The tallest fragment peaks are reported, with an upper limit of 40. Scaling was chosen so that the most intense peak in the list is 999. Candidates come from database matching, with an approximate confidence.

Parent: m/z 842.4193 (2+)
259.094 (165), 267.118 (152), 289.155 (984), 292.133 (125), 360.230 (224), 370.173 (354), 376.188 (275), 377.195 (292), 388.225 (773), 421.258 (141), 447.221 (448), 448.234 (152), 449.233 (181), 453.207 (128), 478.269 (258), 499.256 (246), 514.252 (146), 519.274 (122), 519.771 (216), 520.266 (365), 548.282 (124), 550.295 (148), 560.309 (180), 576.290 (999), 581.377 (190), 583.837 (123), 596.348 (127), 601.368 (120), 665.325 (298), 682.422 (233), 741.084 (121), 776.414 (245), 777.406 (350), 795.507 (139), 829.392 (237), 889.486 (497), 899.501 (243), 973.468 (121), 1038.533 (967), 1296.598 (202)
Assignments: y3 +FVR (421.258), y4 +E (550.295), y5 +D (665.325), y8 +PIY (1038.533), y8²⁺ (519.771), y10 +EE (1296.598), b2 +(fo)-IF (289.155), b3 +V (388.225), b4-H2O (499.256), a3 (360.230), int. FVE (376.188)
Interpretation: (fo)-IFVEEPIYDEFVR
Reliability: 0.85
PTMs: formylation on the N-terminus
Formula: C80H114N16O24
Calculated mass: 1682.8192 Da
Error: +2.9 ppm
Share of listed intensity explained: 39%
Bonds covered: 6 of 12
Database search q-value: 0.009
Observed mass: 1682.824 Da
Order not fixed by the main ion series: I1-F2, P6-Y8, F11-R13

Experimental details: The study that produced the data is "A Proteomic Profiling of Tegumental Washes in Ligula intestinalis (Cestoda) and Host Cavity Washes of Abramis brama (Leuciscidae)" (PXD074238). The study characterises the host–parasite interface between Ligula intestinalis plerocercoids and their fish host, the common bream. Proteomes of tegumental washes from the parasite surface and of body cavity washes from infected and uninfected bream were compared, with each sample run in duplicate. The sample: extract: PBS wash with protease inhibitors. For digestion, trypsin was used. Mass spectrometer used: timsTOF Pro.